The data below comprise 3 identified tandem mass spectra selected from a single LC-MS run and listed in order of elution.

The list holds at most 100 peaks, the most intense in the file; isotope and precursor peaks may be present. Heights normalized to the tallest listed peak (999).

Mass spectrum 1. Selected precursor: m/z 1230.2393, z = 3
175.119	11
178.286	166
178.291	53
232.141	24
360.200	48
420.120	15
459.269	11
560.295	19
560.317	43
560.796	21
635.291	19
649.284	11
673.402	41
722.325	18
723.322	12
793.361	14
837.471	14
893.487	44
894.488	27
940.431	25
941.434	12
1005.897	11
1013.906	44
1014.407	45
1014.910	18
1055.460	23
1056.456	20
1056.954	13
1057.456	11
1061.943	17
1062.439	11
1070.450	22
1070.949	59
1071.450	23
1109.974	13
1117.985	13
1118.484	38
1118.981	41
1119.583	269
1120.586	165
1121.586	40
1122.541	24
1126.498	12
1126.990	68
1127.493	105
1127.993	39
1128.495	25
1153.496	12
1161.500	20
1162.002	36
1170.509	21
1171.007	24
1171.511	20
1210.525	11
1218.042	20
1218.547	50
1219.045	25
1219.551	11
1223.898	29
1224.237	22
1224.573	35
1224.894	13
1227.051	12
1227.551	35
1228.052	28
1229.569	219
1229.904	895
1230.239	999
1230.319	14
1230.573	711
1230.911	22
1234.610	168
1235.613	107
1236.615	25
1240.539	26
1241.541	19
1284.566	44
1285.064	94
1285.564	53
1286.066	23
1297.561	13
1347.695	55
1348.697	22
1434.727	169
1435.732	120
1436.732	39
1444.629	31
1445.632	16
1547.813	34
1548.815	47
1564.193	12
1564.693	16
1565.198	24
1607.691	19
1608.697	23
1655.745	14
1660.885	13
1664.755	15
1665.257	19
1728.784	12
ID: SPQHNASAFDANGFYC(cam)SGDLISIDPEGYITVQGR with an M+2 precursor (99%)
Molecular formula: C160H236N44O55S; Matched intensity: 94%; Species: Escherichia coli; Observed mass: 3687.696 Da (M+2 peak); Stretches of unproven order: S1-A6, C16-D19, P25-E26, G27-Y28
Assigned peaks:
y1	175.119
y2	232.141
y3	360.200
internal-C(cam)SGD	420.120
y4	459.269
y10^2	560.295
y5	560.317
y10^2+i	560.796
b6	635.291
b13^2	649.284
y6	673.402
b7	722.325
b7+i	723.322
b8	793.361
y8	893.487
y8+i	894.488
b9	940.431
b9+i	941.434
b19^2	1013.906
b19^2+i	1014.407
b19^2+2i	1014.910
b10	1055.460
b10+i	1056.456
b10+2i	1057.456
b20-NH3^2	1061.943
b20-NH3^2+i	1062.439
b20^2	1070.450
b20^2+i	1070.949
b20^2+2i	1071.450
b21-H2O^2	1117.985
b21-NH3^2	1118.484
b21-NH3^2+i	1118.981
y10	1119.583
y10+i	1120.586
y10+2i	1121.586
b11	1126.498
b21^2	1126.990
b21^2+i	1127.493
b21^2+2i	1127.993
b21^2+3i	1128.495
b22-H2O^2	1161.500
b22-NH3^2	1162.002
b22^2	1170.509
b22^2+i	1171.007
b22^2+2i	1171.511
b23-H2O^2	1218.042
b23-NH3^2	1218.547
b23-NH3^2+i	1219.045
b23-NH3^2+2i	1219.551
prec-NH3^3	1223.898
prec-NH3^3+i	1224.237
prec-NH3^3+2i	1224.573
b23^2	1227.051
b23^2+i	1227.551
b23^2+2i	1228.052
prec^3	1229.569
prec^3+i	1229.904
prec^3+2i	1230.239
prec^3+3i	1230.573
y11	1234.610
y11+i	1235.613
y11+2i	1236.615
b12	1240.539
b12+i	1241.541
b24^2	1284.566
b24^2+i	1285.064
b24^2+2i	1285.564
b24^2+3i	1286.066
b13	1297.561
y12	1347.695
y12+i	1348.697
y13	1434.727
y13+i	1435.732
y13+2i	1436.732
b14	1444.629
b14+i	1445.632
y14	1547.813
y14+i	1548.815
b29^2	1564.193
b29^2+i	1564.693
b29^2+2i	1565.198
b15	1607.691
b15+i	1608.697
b31-NH3^2	1655.745
y15	1660.885

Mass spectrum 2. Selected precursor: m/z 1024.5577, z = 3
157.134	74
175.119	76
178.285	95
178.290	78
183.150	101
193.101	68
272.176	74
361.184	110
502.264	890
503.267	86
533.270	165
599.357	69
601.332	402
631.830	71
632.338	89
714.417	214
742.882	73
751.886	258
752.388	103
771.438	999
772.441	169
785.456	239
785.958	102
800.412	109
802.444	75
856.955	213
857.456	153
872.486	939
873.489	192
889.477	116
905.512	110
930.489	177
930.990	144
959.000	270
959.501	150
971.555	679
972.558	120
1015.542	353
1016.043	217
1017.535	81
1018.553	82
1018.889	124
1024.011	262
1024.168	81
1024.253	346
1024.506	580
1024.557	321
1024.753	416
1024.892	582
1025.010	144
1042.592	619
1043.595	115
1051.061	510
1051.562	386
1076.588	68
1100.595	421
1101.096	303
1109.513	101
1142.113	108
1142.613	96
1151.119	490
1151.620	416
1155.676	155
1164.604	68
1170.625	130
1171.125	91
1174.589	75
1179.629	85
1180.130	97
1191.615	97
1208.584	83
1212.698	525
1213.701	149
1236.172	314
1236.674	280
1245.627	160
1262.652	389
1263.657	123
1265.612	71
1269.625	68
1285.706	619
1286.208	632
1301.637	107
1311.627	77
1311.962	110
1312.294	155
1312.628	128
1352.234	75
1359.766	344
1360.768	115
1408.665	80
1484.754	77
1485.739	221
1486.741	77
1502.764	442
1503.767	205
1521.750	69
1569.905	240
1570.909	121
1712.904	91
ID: QAGIALAGGHSIDAPE(me)PIFGLAVTGIVPTER (90%)
Molecular formula: C138H223N37O42; Matched intensity: 81%; Species: Escherichia coli; Observed mass: 3070.651 Da; Stretches of unproven order: Q1-I12, P15-E16, P28-E30
Assigned peaks:
y1	175.119
y4	502.264
y4+i	503.267
internal-PIFGLA	599.357
y5	601.332
b14^2	631.830
y6	714.417
b16-H2O^2	742.882
b16^2	751.886
b16^2+i	752.388
y7	771.438
y7+i	772.441
y15^2	785.456
y15^2+i	785.958
b17^2	800.412
b18^2	856.955
b18^2+i	857.456
y8	872.486
y8+i	873.489
y17^2	905.512
b19^2	930.489
b19^2+i	930.990
b20^2	959.000
b20^2+i	959.501
y9	971.555
y9+i	972.558
b21^2	1015.542
b21^2+i	1016.043
prec-H2O^3	1018.553
prec-H2O^3+i	1018.889
prec^3	1024.557
prec^3+i	1024.892
y10	1042.592
y10+i	1043.595
b22^2	1051.061
b22^2+i	1051.562
b12	1076.588
b23^2	1100.595
b23^2+i	1101.096
b24-H2O^2	1142.113
b24-H2O^2+i	1142.613
b24^2	1151.119
b24^2+i	1151.620
y11	1155.676
b25-H2O^2	1170.625
b25-H2O^2+i	1171.125
b13-NH3	1174.589
b25^2	1179.629
b25^2+i	1180.130
b13	1191.615
y12	1212.698
y12+i	1213.701
b26^2	1236.172
b26^2+i	1236.674
b14-NH3	1245.627
b14	1262.652
b14+i	1263.657
b27^2	1285.706
b27^2+i	1286.208
y13	1359.766
y13+i	1360.768
b16-H2O	1484.754
b16-NH3	1485.739
b16-NH3+i	1486.741
b16	1502.764
b16+i	1503.767
y15	1569.905
y15+i	1570.909
b18	1712.904

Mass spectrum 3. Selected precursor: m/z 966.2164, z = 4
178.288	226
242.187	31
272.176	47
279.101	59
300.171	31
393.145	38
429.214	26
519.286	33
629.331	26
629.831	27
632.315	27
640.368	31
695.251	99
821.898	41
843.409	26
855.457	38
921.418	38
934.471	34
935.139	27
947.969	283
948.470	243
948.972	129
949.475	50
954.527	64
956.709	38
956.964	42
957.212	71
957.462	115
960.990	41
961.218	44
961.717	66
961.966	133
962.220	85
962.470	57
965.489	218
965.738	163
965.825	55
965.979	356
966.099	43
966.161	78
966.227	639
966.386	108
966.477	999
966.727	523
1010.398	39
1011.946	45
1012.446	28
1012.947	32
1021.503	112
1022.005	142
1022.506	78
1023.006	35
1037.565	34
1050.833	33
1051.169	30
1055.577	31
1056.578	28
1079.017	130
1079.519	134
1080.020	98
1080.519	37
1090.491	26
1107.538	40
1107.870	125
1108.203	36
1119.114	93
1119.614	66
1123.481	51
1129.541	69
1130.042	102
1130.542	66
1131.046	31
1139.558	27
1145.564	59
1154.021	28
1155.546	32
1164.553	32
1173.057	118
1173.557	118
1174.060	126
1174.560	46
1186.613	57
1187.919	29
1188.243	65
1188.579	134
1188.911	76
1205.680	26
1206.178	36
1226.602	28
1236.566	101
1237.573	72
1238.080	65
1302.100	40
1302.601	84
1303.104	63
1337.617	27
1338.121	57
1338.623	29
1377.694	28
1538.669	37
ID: ILGEQVSGAVTMAEESTDFPGVSRPQDMGGLGFWYK with an M+2 precursor (90%)
Molecular formula: C171H259N43O55S2; Matched intensity: 32%; Species: Escherichia coli; Observed mass: 3860.836 Da (M+2 peak); Stretches of unproven order: I1-V6, S7-A9, P20-K36
Assigned peaks:
y17^3	632.315
b6	640.368
b9	855.457
y17^2	947.969
y17^2+i	948.470
y17^2+2i	948.972
y17^2+3i	949.475
b10	954.527
prec-H2O^4	961.218
y18^2	1021.503
y18^2+i	1022.005
y18^2+2i	1022.506
y18^2+3i	1023.006
b11-H2O	1037.565
b11	1055.577
b11+i	1056.578
y19^2	1079.017
y19^2+i	1079.519
y19^2+2i	1080.020
y19^2+3i	1080.519
y20^2	1129.541
y20^2+i	1130.042
y20^2+2i	1130.542
y20^2+3i	1131.046
y21-NH3^2	1164.553
y21^2	1173.057
y21^2+i	1173.557
y21^2+2i	1174.060
y21^2+3i	1174.560
b12	1186.613
y23^2	1302.100
y23^2+i	1302.601
y23^2+2i	1303.104
y24^2	1337.617
y24^2+i	1338.121
y24^2+2i	1338.623

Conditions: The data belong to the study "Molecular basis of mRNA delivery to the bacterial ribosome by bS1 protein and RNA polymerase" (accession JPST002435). The biological source of the sample is Escherichia coli. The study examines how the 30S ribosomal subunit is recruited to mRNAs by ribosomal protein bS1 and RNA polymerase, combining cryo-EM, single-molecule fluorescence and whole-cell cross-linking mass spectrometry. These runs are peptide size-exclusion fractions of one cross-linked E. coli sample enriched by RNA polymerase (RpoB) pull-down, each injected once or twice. Cleavage enzyme: trypsin. Which instrument and fragmentation? Orbitrap Fusion Lumos and HCD.